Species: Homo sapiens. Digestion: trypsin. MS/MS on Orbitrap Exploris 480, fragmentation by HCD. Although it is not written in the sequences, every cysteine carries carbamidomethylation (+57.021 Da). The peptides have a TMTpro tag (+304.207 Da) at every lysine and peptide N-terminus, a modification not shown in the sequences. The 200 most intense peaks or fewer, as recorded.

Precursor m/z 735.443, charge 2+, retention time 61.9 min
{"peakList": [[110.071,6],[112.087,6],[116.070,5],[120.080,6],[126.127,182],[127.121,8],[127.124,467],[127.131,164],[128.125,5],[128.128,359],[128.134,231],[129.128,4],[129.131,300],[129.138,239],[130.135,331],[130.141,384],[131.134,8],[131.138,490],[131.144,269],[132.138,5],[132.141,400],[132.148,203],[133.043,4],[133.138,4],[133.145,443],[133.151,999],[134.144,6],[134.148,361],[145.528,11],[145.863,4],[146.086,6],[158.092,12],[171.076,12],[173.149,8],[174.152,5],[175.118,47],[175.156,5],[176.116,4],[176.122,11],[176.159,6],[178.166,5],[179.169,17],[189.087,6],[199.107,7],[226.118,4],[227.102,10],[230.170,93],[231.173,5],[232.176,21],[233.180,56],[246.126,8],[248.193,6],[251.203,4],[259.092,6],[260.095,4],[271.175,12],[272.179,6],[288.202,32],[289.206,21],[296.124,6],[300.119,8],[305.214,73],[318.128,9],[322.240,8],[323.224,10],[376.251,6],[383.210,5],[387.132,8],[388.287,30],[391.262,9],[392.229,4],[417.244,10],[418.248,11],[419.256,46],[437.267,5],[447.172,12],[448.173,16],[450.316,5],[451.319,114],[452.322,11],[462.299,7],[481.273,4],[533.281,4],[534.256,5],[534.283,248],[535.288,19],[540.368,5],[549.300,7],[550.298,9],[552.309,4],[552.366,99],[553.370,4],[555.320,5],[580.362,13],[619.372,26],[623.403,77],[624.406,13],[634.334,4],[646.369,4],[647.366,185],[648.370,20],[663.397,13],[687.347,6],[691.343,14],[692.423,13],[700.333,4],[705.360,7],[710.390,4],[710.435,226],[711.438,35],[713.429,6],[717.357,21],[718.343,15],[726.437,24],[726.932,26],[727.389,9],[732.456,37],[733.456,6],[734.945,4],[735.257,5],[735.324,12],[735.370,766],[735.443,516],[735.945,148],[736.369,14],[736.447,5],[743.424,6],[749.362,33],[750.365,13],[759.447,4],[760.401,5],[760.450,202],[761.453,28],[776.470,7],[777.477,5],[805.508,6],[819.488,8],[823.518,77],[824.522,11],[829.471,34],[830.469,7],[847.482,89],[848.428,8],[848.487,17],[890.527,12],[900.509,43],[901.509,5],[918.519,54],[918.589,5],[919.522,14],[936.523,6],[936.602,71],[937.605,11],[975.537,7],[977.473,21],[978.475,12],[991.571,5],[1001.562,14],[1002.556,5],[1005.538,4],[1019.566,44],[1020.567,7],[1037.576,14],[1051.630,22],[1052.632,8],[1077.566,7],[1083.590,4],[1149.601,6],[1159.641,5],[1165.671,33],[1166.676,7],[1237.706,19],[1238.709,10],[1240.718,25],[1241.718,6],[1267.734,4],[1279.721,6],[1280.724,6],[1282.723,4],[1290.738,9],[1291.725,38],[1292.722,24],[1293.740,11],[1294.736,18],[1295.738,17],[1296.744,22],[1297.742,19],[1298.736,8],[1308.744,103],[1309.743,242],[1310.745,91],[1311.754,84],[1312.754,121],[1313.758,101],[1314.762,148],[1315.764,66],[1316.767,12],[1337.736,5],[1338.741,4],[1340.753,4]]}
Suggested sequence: NDLISATK - near certain
Calculated mass: 1468.8746 Da
Backbone bonds with an ion: 7 of 7
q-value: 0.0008
Observed mass: 1468.871 Da
Fragment annotation: y1 451.319, y2 552.366, y3 623.403, y4 710.435, y5 823.518, y6 936.602, y7 1051.630, b1 419.256, b2 534.283, b3 647.366, b4 760.450, b5 847.482, b6 918.519, b7 1019.566, y4-18 692.423, y5-18 805.508, y6-18 918.589, b4-17 743.424, b5-18 829.471, b6-18 900.509, b7-18 1001.562, a1 391.262, a3 619.372, a4 732.456, a5 819.488, a6 890.527, a7 991.571, precursor-18(2+) 726.437, precursor-17(2+) 726.932, precursor(2+) 735.443, whole tag 305.214, reporter 126.127, reporter 127.121, reporter 127.124, reporter 127.131, reporter 128.125, reporter 128.128, reporter 128.134, reporter 129.128, reporter 129.131, reporter 129.138, reporter 130.135, reporter 130.141, reporter 131.134, reporter 131.138, reporter 131.144, reporter 132.138, reporter 132.141, reporter 132.148, reporter 133.138, reporter 133.145, reporter 133.151, reporter 134.144, reporter 134.148, y1 13C 452.322, b2 13C 535.288, y2 13C 553.370, y3 13C 624.406, b3 13C 648.370, y4 13C 711.438, a4 13C 733.456, precursor(2+) 13C 735.945, precursor(2+) 13C2 736.447, b4 13C 761.453, y5 13C 824.522, b5-18 13C 830.469, b5 13C 848.487, b6-18 13C 901.509, b6 13C 919.522, y6 13C 937.605, b7 13C 1020.567, y7 13C 1052.632